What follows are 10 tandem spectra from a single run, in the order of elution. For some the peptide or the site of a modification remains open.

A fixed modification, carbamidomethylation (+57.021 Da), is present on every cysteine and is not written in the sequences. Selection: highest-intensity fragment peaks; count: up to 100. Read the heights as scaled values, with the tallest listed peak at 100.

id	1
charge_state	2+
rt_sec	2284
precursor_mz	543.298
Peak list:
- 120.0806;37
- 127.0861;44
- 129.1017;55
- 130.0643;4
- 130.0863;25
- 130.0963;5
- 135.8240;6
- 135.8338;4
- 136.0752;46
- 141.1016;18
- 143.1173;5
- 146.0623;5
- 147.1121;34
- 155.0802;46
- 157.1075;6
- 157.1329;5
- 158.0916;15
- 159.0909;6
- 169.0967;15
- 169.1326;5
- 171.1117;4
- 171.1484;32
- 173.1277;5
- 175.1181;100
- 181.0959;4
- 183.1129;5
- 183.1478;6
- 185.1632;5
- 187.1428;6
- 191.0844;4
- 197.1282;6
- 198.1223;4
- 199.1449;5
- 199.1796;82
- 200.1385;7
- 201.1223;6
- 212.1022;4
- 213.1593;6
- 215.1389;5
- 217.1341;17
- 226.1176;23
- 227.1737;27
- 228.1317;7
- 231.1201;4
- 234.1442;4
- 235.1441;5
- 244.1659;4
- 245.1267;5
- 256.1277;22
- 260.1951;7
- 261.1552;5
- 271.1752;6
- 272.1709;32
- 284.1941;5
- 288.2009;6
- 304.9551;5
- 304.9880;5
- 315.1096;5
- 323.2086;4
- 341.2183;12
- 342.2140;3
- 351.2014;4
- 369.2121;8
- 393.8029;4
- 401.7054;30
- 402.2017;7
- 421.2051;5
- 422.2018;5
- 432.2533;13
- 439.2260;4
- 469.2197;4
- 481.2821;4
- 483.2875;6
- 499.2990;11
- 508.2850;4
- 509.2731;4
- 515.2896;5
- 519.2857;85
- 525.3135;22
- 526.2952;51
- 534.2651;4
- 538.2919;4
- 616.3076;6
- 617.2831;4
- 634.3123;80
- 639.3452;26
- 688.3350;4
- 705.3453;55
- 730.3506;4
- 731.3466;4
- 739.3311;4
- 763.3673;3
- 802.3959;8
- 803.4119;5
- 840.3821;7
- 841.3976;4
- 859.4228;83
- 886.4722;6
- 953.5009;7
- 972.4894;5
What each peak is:
y_1 +R: 175.1181
y_4 +GLS: 432.2533
y_5 +S: 519.2857
y_6 +N[Deamidated]: 634.3123
y_7 +A: 705.3453
y_8 +P: 802.3959
y_8^2: 401.7054
y_9 +G: 859.4228
b_2 +LL: 227.1737
b_3 +G: 284.1941
y_1-H2O: 157.1075
y_1-NH3: 158.0916
y_2-NH3: 245.1267
y_6-H2O: 616.3076
y_6-NH3: 617.2831
y_9-H2O^2: 421.2051
a_2: 199.1796
internal GP-CO: 127.0861
internal PA-CO: 141.1016
internal LG-CO: 143.1173
internal GP: 155.0802
internal PA: 169.0967
internal LG: 171.1117
internal LS-CO: 173.1277
internal LS-H2O: 183.1129
internal LS: 201.1223
internal GPA: 226.1176
Sequence: LLGPAN[Deamidated]SGLSR (near certain, 98%)
Protein match: Nucleoside diphosphate kinase homolog 7 (Nme7, Q9QXL8); Location: 194-204

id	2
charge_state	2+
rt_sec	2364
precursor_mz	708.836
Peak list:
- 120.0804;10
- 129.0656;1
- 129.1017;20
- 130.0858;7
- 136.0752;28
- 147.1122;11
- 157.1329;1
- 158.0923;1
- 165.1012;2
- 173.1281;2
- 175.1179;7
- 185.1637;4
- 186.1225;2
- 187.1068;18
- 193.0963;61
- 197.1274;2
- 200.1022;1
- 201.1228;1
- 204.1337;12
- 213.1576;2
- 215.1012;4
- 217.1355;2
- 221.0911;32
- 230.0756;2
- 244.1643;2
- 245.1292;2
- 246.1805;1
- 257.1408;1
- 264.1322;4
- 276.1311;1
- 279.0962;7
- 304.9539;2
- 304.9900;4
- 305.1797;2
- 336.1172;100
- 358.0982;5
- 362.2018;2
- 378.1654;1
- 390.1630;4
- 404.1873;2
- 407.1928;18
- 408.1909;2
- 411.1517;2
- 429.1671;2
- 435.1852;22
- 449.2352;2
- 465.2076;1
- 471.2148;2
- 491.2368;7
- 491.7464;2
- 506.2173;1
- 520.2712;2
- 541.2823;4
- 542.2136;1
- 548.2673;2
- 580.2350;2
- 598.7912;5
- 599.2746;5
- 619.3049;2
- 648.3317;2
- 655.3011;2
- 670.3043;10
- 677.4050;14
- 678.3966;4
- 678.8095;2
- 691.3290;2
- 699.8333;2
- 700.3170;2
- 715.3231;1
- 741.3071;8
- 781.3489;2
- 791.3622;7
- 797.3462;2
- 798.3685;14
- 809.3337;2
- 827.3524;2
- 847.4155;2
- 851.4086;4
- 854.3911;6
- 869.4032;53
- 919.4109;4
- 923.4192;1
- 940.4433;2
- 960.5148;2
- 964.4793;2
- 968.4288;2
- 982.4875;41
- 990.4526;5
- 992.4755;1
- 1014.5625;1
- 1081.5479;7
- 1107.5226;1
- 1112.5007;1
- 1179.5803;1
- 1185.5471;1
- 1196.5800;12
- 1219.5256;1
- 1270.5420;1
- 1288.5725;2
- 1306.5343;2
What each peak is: no assignments
Sequence: no peptide assigned

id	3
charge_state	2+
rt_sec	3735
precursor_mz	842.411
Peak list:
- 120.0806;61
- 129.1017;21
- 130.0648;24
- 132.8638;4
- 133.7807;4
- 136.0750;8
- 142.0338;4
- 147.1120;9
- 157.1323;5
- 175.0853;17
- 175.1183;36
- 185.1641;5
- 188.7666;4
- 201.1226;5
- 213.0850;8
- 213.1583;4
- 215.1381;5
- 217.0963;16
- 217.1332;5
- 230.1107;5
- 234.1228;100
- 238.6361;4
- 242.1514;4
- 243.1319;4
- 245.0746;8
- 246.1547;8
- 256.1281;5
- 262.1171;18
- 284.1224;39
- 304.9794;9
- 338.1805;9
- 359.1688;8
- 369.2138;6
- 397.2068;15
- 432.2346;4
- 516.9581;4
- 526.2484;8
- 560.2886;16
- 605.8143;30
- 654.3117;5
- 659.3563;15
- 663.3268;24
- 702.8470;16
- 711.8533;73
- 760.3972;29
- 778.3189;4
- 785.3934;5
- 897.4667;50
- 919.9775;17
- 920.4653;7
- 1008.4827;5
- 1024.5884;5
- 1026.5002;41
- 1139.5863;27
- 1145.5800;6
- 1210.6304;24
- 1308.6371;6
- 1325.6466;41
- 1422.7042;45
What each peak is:
y_1 +R: 175.1183
y_2 +A: 246.1547
y_3 +W: 432.2346
y_4 +Q: 560.2886
y_5 +V: 659.3563
y_6 +T: 760.3972
y_7 +H: 897.4667
y_8 +E: 1026.5002
y_9 +I: 1139.5863
y_10 +A: 1210.6304
y_10^2: 605.8143
y_11 +N[Deamidated]: 1325.6466
y_11^2: 663.3268
y_12 +P: 1422.7042
y_12^2: 711.8533
y_13^2 +F: 785.3934
b_2 +NF: 262.1171
b_3 +P: 359.1688
y_8-H2O: 1008.4827
y_11-NH3: 1308.6371
y_12-H2O^2: 702.8470
a_2: 234.1228
internal TV: 201.1226
internal PN[Deamidated]: 213.0850
internal IE-CO: 215.1381
internal IE: 243.1319
internal PN[Deamidated]A: 284.1224
internal HTV: 338.1805
internal PN[Deamidated]AI: 397.2068
internal PN[Deamidated]AIE: 526.2484
immonium F: 120.0806
Sequence: NFPN[Deamidated]AIEHTVQWAR (near certain, 99%)
Protein match: Ubiquitin-like modifier-activating enzyme 1 Y (Uba1y, P31254); Location: 635-648

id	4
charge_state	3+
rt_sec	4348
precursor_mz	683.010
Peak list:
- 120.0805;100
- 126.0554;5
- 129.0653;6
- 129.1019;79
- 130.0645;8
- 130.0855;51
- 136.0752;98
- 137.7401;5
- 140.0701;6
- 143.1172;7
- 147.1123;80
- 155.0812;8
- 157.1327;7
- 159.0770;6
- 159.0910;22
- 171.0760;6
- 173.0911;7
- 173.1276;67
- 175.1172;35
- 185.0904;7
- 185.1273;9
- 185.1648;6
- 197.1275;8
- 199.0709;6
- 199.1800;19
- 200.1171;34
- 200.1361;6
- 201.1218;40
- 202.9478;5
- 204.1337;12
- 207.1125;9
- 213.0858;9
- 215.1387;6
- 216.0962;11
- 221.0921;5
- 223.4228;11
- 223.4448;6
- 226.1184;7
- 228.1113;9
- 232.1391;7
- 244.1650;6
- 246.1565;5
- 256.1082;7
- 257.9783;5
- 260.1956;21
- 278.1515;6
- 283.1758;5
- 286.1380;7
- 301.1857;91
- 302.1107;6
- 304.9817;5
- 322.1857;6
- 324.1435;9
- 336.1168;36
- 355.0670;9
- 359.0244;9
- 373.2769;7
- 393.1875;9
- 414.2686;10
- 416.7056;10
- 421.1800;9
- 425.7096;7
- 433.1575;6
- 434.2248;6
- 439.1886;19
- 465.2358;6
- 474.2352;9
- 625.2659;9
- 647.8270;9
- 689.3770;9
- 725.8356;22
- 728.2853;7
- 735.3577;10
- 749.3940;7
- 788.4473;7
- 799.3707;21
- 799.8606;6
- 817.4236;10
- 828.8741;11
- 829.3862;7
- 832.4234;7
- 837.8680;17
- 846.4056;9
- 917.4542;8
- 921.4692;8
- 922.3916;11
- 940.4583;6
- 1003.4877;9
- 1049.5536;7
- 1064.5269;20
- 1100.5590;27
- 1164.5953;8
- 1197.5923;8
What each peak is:
y_1 +K: 147.1123
y_2 +L: 260.1956
y_3 +I: 373.2769
y_7: 817.4236
y_8 +W: 1003.4877
y_9 +P: 1100.5590
y_10 +P: 1197.5923
y_11^2 +P: 647.8270
b_4: 439.1886
b_5 +W: 625.2659
b_7^2 +KP: 425.7096
b_8^2 +P: 474.2352
b_14^2: 837.8680
y_1-H2O: 129.1019
y_1-NH3: 130.0855
b_2-H2O: 213.0858
b_4-H2O: 421.1800
b_6-H2O: 735.3577
b_7-H2O^2: 416.7056
b_8-H2O^2: 465.2358
b_14-H2O^2: 828.8741
internal PWN[Deamidated]DVD: 728.2853
immonium W: 159.0910
Sequence: ETAHWKPPPWN[Deamidated]DVDILK (very likely, 95%)
Protein match: NADH dehydrogenase [ubiquinone] iron-sulfur protein 2, mitochondrial (Ndufs2, Q91WD5); Location: 57-73

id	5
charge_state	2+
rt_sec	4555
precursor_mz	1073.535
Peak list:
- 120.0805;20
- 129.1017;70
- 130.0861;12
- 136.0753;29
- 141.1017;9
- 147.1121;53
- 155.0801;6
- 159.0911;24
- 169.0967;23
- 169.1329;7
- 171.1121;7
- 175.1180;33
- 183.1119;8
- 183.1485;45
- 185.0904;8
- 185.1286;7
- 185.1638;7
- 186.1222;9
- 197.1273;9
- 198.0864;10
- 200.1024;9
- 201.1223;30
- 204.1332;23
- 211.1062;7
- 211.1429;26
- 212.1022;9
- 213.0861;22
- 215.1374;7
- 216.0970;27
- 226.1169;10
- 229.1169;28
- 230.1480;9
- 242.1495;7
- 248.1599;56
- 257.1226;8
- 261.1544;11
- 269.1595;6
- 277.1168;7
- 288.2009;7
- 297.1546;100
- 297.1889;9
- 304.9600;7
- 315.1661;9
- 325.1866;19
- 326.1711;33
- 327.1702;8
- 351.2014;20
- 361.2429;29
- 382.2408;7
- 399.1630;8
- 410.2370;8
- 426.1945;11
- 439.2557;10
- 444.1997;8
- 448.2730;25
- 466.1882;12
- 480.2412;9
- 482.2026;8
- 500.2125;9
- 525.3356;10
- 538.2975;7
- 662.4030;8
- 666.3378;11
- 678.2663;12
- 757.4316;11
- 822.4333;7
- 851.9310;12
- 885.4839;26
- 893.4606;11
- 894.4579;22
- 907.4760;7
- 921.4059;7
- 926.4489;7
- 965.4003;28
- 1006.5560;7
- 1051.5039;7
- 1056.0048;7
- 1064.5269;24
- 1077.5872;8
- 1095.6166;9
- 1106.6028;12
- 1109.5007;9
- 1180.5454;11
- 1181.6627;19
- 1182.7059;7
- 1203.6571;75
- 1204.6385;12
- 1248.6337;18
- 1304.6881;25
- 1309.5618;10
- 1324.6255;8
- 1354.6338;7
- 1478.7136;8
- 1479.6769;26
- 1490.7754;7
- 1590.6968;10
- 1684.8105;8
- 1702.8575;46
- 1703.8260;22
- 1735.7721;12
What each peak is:
y_1 +K: 147.1121
y_2 +T: 248.1599
y_3 +L: 361.2429
y_4 +S: 448.2730
y_6 +TL: 662.4030
y_10: 1106.6028
y_11 +P: 1203.6571
y_12 +T: 1304.6881
y_13 +W: 1490.7754
y_15 +PD: 1702.8575
y_15^2: 851.9310
b_2 +EV: 229.1169
y_1-H2O: 129.1017
y_1-NH3: 130.0861
y_2-H2O: 230.1480
b_2-H2O: 211.1062
b_4-H2O: 426.1945
a_2: 201.1223
parent-H2O^2: 1064.5269
internal VSQ-H2O: 297.1546
internal VSQ: 315.1661
internal PDW: 399.1630
internal PDWT: 500.2125
immonium W: 159.0911
Sequence: EVSQPDWTPPPEVTLSLTK plus a sodium ion in place of a proton (+21.982 Da), site not determined (very likely, 90%)
Protein match: Protein disulfide-isomerase A4 (Pdia4, P08003); Location: 159-177

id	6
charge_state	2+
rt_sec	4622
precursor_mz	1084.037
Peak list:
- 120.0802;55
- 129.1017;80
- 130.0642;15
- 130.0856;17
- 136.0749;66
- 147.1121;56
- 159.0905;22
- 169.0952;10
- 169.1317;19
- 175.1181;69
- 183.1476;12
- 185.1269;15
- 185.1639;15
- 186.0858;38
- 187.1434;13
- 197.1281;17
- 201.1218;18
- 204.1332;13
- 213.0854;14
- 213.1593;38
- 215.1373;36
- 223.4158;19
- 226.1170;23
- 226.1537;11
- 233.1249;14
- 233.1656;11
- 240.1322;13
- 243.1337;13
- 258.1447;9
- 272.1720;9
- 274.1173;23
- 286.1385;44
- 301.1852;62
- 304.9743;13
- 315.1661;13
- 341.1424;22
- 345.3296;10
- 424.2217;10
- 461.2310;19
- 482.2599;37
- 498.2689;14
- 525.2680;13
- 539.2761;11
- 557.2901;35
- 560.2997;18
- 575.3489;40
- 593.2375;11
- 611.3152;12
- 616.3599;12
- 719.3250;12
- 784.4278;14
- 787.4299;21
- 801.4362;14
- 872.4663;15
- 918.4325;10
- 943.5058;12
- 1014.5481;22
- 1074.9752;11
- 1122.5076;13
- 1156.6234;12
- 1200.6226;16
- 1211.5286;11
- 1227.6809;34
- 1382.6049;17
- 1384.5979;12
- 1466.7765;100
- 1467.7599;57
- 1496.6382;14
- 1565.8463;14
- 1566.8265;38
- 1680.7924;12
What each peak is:
y_1 +K: 147.1121
y_5: 461.2310
y_6 +V: 560.2997
y_9 +AAV: 801.4362
y_10 +A: 872.4663
y_11 +A: 943.5058
y_12 +A: 1014.5481
y_14 +AA: 1156.6234
y_15 +A: 1227.6809
y_18 +PAA: 1466.7765
b_2 +GQ: 186.0858
y_1-H2O: 129.1017
y_1-NH3: 130.0856
y_9-NH3: 784.4278
internal PAA: 240.1322
Sequence: GQQGGGSEPAAAAAAAAAAVVAAGDK (very likely, 90%)
Protein match: Poly(U)-binding-splicing factor PUF60 (Puf60, Q3UEB3); Location: 12-37; Cleavage: one end was not made by the enzyme

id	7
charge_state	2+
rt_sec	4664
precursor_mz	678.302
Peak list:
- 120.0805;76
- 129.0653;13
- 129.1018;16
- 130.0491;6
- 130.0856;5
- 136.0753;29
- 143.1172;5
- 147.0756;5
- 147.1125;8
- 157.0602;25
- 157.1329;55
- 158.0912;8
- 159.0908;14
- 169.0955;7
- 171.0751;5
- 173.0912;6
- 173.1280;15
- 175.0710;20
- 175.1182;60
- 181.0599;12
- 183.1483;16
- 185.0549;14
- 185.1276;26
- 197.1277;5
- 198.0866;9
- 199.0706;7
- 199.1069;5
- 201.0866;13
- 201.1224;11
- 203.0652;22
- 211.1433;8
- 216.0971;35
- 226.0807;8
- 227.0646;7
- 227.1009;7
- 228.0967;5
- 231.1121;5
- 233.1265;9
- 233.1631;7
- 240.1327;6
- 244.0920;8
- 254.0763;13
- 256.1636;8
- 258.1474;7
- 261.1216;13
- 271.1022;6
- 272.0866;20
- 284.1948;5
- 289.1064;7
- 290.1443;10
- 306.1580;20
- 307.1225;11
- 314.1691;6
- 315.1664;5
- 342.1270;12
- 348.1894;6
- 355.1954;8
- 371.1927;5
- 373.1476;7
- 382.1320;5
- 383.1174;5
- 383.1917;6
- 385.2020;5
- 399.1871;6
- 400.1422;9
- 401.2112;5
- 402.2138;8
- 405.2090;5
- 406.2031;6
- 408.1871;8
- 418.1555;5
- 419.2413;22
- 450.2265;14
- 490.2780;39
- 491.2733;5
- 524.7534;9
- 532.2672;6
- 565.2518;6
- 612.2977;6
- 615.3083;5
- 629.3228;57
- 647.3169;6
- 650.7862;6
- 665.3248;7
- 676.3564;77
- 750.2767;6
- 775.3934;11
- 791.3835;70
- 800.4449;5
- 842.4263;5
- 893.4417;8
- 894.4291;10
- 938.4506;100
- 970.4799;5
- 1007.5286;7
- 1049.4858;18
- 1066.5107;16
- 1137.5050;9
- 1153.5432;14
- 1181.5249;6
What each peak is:
y_1 +R: 175.1182
y_2 +M: 306.1580
y_3 +L: 419.2413
y_4 +A: 490.2780
y_5 +W: 676.3564
y_6 +D: 791.3835
y_7 +F: 938.4506
y_8 +Q: 1066.5107
y_9 +S: 1153.5432
b_2 +N[Deamidated]S: 203.0652
b_4 +SQ: 418.1555
y_1-NH3: 158.0912
y_3-NH3: 402.2138
y_8-NH3: 1049.4858
y_8-H2O^2: 524.7534
b_2-H2O: 185.0549
b_3-H2O: 272.0866
b_4-H2O: 400.1422
a_2: 175.0710
internal AL-CO: 157.1329
internal AL: 185.1276
internal SQ-H2O: 198.0866
internal SQ: 216.0971
internal DWA: 373.1476
immonium F: 120.0805
immonium W: 159.0908
Sequence: N[Deamidated]SSQFDWALMR (near certain, 98%)
Protein match: Leucine-rich PPR motif-containing protein, mitochondrial (Lrpprc, Q6PB66); Location: 78-88

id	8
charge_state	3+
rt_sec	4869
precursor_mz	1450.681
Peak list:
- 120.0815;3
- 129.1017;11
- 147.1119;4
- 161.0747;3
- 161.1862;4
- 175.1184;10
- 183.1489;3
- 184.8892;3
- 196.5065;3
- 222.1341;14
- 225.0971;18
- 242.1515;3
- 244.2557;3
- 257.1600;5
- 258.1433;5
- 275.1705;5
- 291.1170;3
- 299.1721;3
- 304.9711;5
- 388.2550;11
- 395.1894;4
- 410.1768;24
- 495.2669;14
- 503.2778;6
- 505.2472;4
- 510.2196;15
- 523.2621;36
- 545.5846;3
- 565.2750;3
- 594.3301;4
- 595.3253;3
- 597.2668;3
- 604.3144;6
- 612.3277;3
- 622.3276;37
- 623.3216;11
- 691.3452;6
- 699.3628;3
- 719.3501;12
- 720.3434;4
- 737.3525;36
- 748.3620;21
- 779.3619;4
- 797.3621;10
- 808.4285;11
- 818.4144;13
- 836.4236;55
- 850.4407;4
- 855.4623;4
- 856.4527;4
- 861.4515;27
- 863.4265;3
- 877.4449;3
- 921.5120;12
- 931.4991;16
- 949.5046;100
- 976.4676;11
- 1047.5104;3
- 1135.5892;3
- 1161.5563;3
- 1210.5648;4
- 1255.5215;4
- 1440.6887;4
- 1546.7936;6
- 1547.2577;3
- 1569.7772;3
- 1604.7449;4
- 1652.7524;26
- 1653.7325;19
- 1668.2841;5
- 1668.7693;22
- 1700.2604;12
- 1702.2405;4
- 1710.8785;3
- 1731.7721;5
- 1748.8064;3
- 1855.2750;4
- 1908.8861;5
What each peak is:
y_1 +K: 147.1119
y_2 +Q: 275.1705
y_3 +I: 388.2550
y_4 +D: 503.2778
y_6 +GM: 691.3452
y_7 +G: 748.3620
y_8 +I: 861.4515
y_9 +D: 976.4676
y_10 +A: 1047.5104
y_11 +Y: 1210.5648
y_13 +VM: 1440.6887
y_15 +PD: 1652.7524
y_17 +QK: 1908.8861
y_31^2: 1700.2604
b_2 +HS: 225.0971
b_4 +NA: 410.1768
b_5 +L: 523.2621
b_6 +V: 622.3276
b_7 +D: 737.3525
b_8 +V: 836.4236
b_9 +L: 949.5046
y_1-H2O: 129.1017
y_2-H2O: 257.1600
y_2-NH3: 258.1433
b_5-H2O: 505.2472
b_6-H2O: 604.3144
b_7-H2O: 719.3501
b_8-H2O: 818.4144
b_9-H2O: 931.4991
a_5: 495.2669
a_6: 594.3301
a_8: 808.4285
a_9: 921.5120
internal NAL: 299.1721
internal PPEA: 395.1894
internal PPEAD: 510.2196
Sequence: HSNALVDVLPPEADSSIMM[Oxidation]LTSDQKPDVMYADIGGMDIQK with an M+2 precursor (toss-up, 50%); HSNALVDVLPPEADSSIM[Oxidation]MLTSDQKPDVMYADIGGMDIQK with an M+2 precursor (toss-up, 45%)
Protein match: 26S proteasome regulatory subunit 6B (Psmc4, P54775); Location: 135-174

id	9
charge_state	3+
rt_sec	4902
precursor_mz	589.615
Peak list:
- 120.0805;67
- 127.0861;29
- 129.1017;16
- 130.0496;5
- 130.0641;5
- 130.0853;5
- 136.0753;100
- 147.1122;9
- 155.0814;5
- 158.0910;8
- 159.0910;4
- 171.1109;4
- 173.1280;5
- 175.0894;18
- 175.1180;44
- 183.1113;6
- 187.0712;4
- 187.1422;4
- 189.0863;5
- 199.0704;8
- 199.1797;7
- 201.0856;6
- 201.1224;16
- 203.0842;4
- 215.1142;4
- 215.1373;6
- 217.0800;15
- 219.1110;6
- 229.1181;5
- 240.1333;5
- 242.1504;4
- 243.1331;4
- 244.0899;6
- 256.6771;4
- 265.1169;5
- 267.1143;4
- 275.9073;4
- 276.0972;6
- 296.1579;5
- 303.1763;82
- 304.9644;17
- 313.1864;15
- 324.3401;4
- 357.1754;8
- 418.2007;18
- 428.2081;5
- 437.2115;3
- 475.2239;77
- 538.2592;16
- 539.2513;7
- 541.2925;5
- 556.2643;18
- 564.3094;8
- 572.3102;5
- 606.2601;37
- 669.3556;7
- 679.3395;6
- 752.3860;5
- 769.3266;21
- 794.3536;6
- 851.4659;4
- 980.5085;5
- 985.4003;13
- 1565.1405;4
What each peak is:
y_1 +R: 175.1180
y_3 +AG: 303.1763
y_4 +N[Deamidated]: 418.2007
y_5 +G: 475.2239
y_6 +M: 606.2601
y_7 +Y: 769.3266
y_9 +SE: 985.4003
b_3 +QAL: 313.1864
b_5 +QD: 556.2643
b_6 +L: 669.3556
y_1-NH3: 158.0910
y_2-NH3: 215.1142
b_3-NH3: 296.1579
b_5-H2O: 538.2592
b_8-H2O: 851.4659
b_9-H2O: 980.5085
internal LS-CO: 173.1280
internal LS-H2O: 183.1113
internal N[Deamidated]A: 187.0712
internal SE-CO: 189.0863
internal SE-H2O: 199.0704
internal LS: 201.1224
internal SE: 217.0800
internal DL: 229.1181
internal LQ: 242.1504
internal QD: 244.0899
internal LQD: 357.1754
immonium Y: 136.0753
Sequence: QALQDLLSEYMGN[Deamidated]AGR (near certain, 99%)
Protein match: Catenin alpha-1 (Ctnna1, P26231); Location: 342-357

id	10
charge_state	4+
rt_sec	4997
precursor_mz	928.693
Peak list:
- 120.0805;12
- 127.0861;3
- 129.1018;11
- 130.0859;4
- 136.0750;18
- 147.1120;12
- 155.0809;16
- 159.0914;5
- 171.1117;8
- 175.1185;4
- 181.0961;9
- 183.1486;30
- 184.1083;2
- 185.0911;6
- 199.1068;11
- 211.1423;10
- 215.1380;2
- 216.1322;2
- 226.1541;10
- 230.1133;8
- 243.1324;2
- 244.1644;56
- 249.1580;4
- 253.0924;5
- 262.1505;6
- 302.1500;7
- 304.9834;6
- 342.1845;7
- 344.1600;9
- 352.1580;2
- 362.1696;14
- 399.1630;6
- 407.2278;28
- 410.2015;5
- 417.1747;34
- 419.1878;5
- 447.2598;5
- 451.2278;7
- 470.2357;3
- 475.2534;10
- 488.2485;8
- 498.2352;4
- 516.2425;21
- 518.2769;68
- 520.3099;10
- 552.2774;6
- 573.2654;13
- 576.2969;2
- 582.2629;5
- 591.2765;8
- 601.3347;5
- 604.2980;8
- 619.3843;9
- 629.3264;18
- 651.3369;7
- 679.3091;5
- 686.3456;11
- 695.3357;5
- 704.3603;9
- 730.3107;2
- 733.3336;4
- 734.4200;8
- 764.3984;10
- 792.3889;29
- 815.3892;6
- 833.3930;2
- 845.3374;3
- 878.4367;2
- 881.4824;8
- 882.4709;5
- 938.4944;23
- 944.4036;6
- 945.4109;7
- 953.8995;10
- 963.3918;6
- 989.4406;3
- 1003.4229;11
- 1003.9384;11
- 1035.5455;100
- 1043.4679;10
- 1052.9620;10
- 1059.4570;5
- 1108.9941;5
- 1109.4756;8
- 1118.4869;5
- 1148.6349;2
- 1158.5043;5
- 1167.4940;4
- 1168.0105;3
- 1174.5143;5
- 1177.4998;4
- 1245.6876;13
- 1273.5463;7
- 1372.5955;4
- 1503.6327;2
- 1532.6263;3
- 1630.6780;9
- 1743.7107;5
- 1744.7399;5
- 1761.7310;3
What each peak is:
y_1 +K: 147.1120
y_2 +P: 244.1644
y_3 +Y: 407.2278
y_4 +I: 520.3099
y_5 +V: 619.3843
y_6 +D: 734.4200
y_7 +F: 881.4824
y_8 +G: 938.4944
y_9 +P: 1035.5455
y_9^2: 518.2769
y_10 +L: 1148.6349
y_11 +P: 1245.6876
y_23^3: 878.4367
b_3 +GAT: 230.1133
b_6 +PTY: 591.2765
b_7 +I: 704.3603
b_8 +E: 833.3930
y_1-H2O: 129.1018
y_1-NH3: 130.0859
y_2-H2O: 226.1541
b_5-H2O: 410.2015
b_6-H2O: 573.2654
b_7-H2O: 686.3456
b_8-H2O: 815.3892
b_10-H2O: 1059.4570
b_12-H2O: 1273.5463
b_14-NH3: 1503.6327
b_20-H2O^2: 1108.9941
b_20-NH3^2: 1109.4756
b_21-H2O^2: 1158.5043
internal PG-CO: 127.0861
internal PG: 155.0809
internal TP-CO: 171.1117
internal TP-H2O: 181.0961
internal PL-CO: 183.1486
internal TP: 199.1068
internal PL: 211.1423
internal IE-CO: 215.1380
internal IE: 243.1324
internal HD: 253.0924
internal PGF: 302.1500
internal MPL: 342.1845
internal PTY-H2O: 344.1600
internal HDV: 352.1580
internal PTY: 362.1696
internal PGFD: 417.1747
internal HDVV: 451.2278
internal PTYI: 475.2534
internal PGFDV: 516.2425
internal PTYIE: 604.2980
internal PGFDVI: 629.3264
immonium F: 120.0805
immonium Y: 136.0750
Sequence: GATPTYIEEDDVDNYSIHDVVMPLPGFDVIYPK with an M+2 precursor (very likely, 90%); GATPTYIEEDDVDN[Deamidated]YSIHDVVMPLPGFDVIYPK with an M+1 precursor (long shot, 5%)
Protein match: Pseudouridylate synthase 7 homolog (Pus7, Q91VU7); Location: 507-539

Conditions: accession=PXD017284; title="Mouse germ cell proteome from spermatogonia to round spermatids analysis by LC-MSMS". Sample: Mus musculus. Conditions of this sample: material: male germ cells; fraction: fraction 2. Peptides were produced with trypsin as the protease. The mass spectrometer used was Q Exactive HF, with HCD as the fragmentation method.